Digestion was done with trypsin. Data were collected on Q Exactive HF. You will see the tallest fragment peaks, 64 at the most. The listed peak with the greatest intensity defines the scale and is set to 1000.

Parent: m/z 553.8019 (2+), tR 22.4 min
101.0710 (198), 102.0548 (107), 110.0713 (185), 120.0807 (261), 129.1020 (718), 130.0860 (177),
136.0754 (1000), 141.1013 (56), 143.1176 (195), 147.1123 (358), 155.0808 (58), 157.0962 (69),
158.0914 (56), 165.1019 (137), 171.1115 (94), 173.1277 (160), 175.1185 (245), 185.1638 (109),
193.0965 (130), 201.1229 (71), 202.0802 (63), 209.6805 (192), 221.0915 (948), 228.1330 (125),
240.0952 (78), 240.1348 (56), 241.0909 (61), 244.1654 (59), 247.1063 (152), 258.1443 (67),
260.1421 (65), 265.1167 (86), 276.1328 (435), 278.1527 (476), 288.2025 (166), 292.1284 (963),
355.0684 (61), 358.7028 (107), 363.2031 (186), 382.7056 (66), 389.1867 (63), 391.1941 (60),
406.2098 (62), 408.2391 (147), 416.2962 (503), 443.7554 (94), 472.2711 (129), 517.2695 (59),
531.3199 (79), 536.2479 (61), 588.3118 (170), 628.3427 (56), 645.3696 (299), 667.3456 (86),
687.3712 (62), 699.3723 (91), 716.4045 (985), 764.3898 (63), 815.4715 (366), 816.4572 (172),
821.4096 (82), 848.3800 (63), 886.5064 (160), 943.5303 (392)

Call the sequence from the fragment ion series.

Neutral precursor mass: 1105.589 Da, from m/z 553.8019 at charge 2+.

y ions, from the C-terminus, starting at water plus a proton (19.018):
y1 147.1123: +128.0945 = K
y3 416.2962: +269.1839 = a mass that would fit L/I + R
y4 531.3199: +115.0237 = D
y5 645.3696: +114.0497 = N
y6 716.4045: +71.0349 = A
y7 815.4715: +99.0670 = V
y8 886.5064: +71.0349 = A
y9 943.5303: +57.0239 = G
Difference between MH+ and the last y ion: 163.07 = Y

b series, N-terminal end first, starting from the mass of a proton (1.007):
b2 221.0915: +220.0842 = a mass that would fit G + Y
b3 292.1284: +71.0369 = A
b4 391.1941: +99.0657 = V

Result: YGAVAND{269.1839}K, incomplete where a mass is shown.

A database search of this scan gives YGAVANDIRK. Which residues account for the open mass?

269.1839 Da is IR, whose residues add up to 269.185.
Peptide mass: 1105.588 Da (calculated).

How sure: 0.99
Matched peaks: y1-H2O (129.10) | y1-NH3 (130.09) | immonium Y (136.08) | internal AV-CO (143.12) | y1 (147.11) | internal AV (171.11) | a2 (193.10) | b2 (221.09) | internal GAV (228.13) | b3 (292.13) | y6 2+ (358.70) | a4 (363.20) | b4 (391.19) | y7 2+ (408.24) | y3 (416.30) | y8 2+ (443.76) | y9 2+ (472.27) | y4 (531.32) | y5-NH3 (628.34) | y5 (645.37) | y6-NH3 (699.37) | y6 (716.40) | y7 (815.47) | y8 (886.51) | y9 (943.53)